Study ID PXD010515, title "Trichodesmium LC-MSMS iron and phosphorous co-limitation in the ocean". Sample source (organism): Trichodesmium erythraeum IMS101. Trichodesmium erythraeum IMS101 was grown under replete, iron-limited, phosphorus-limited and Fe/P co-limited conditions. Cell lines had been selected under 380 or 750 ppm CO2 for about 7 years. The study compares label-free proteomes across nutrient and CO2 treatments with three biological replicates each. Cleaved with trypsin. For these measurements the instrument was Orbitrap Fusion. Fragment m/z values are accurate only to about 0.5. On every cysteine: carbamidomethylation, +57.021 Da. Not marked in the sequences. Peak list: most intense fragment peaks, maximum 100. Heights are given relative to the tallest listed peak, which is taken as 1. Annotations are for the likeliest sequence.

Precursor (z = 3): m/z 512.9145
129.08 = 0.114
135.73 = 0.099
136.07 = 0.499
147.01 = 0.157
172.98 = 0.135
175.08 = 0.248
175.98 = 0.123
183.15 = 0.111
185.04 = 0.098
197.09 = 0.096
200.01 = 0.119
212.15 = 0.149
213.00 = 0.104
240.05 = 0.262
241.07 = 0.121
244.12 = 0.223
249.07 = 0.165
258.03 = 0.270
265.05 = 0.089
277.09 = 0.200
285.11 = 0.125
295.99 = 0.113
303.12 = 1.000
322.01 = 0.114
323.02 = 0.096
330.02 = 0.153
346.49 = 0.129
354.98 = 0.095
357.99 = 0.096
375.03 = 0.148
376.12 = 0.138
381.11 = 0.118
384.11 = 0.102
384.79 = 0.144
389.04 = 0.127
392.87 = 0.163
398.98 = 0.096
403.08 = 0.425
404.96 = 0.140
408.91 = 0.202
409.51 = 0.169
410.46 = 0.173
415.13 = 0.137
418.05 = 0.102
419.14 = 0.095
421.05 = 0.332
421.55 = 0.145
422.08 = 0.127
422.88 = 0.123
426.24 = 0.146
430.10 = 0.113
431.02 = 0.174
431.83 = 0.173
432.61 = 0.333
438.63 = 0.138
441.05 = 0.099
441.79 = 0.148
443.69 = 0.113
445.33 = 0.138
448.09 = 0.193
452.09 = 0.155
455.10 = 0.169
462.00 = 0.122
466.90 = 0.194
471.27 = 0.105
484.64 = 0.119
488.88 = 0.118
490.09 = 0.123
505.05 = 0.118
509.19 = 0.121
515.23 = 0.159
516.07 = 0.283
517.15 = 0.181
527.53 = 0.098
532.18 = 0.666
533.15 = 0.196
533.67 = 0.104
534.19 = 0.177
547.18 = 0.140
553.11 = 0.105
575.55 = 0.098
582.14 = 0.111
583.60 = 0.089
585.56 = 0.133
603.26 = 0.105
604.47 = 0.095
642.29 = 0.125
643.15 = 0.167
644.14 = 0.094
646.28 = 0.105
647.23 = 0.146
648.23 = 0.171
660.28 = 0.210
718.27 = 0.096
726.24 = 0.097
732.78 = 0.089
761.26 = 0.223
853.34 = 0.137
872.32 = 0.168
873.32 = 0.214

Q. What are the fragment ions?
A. 175.08 y(1), 303.12 y(2), 418.05 y(3), 532.18 y(4), 660.28 y(5), 761.26 y(6), 381.11 y(6)^2, 258.03 b(2), 421.05 b(3), 647.23 b(5), 285.11 y(2)-H2O, 240.05 b(2)-H2O, 403.08 b(3)-H2O, 136.07 immonium Y, 533.15 y(4) M+1

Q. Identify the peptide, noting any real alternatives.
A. EQYIIETQNDQR
Match probability: 0.99